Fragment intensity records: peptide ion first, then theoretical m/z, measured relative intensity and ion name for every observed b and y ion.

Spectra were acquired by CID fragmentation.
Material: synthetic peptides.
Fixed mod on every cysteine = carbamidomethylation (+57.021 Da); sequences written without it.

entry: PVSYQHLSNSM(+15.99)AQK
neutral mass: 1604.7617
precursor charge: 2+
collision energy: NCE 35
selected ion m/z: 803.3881
# ProductMz;I;ion
284.160;9;b3
346.208;13;y3
447.224;9;b4
493.244;9;y4
516.251;17;y9^2
557.270;4;b10^2
575.282;26;b5
580.276;17;y5
630.788;17;b11^2
661.812;13;y11^2
666.306;4;b12^2
694.319;30;y6
705.328;91;y12^2
712.341;70;b6
730.335;30;b13^2
754.862;48;y13^2
781.351;100;y7
825.425;74;b7
894.435;65;y8
912.457;26;b8
1026.500;22;b9
1031.494;91;y9
1113.532;13;b10
1159.552;13;y10
1260.568;9;b11
1322.616;9;y11
1331.605;9;b12
1409.648;13;y12
1459.663;9;b13

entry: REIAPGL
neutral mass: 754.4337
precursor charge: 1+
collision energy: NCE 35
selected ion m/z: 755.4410
# ProductMz;I;ion
286.151;63;b2
357.213;13;y4
399.235;29;b3
470.272;100;b4
567.325;4;b5
599.340;2;y6
624.346;34;b6

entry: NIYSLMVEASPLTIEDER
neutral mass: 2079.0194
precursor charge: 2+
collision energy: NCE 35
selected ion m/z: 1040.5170
# ProductMz;I;ion
304.162;2;y2
391.198;2;b3
419.188;3;y3
530.269;2;y9^2
548.231;12;y4
591.314;3;b5
661.315;7;y5
722.354;9;b6
745.364;2;y13^2
762.363;11;y6
821.423;15;b7
845.422;1;y15^2
875.447;5;y7
926.953;7;y16^2
950.465;18;b8
972.500;100;y8
983.496;5;y17^2
1021.502;35;b9
1059.532;78;y9
1108.534;36;b10
1130.569;38;y10
1205.587;2;b11
1259.611;40;y11
1318.671;3;b12
1358.680;19;y12
1419.719;4;b13
1489.720;8;y13
1532.803;5;b14
1602.804;2;y14
1661.845;3;b15
1689.836;3;y15
1905.915;2;b17

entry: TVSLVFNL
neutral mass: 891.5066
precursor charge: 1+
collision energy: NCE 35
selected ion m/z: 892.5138
# ProductMz;I;ion
393.213;26;y3
401.239;22;b4
492.282;29;y4
500.308;100;b5
605.366;29;y5
647.376;63;b6
692.398;94;y6
761.419;72;b7

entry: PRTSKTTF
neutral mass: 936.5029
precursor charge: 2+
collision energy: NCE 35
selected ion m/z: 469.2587
# ProductMz;I;ion
166.086;9;y1
248.642;4;y4^2
254.161;9;b2
267.134;32;y2
285.672;8;b5^2
336.195;11;b6^2
342.682;8;y6^2
355.209;8;b3
386.719;100;b7^2
420.732;4;y7^2
442.241;23;b4
496.277;4;y4
570.336;77;b5
671.383;19;b6
684.356;8;y6
772.431;6;b7

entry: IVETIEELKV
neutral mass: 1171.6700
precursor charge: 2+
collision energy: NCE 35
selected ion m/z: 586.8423
# ProductMz;I;ion
213.160;17;b2
246.181;14;y2
342.202;9;b3
359.265;8;y3
443.250;6;b4
480.766;3;y8^2
488.308;7;y4
528.303;100;b9^2
530.300;2;y9^2
556.334;16;b5
617.350;20;y5
685.377;14;b6
730.435;8;y6
814.419;12;b7
831.482;18;y7
927.503;57;b8
960.525;60;y8
1055.598;16;b9
1059.593;3;y9

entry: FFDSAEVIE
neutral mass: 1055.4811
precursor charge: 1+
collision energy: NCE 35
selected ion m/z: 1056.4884
# ProductMz;I;ion
410.171;3;b3
489.255;2;y4
497.203;2;b4
568.240;2;b5
647.325;6;y6
697.283;15;b6
762.352;10;y7
796.351;81;b7
909.420;100;y8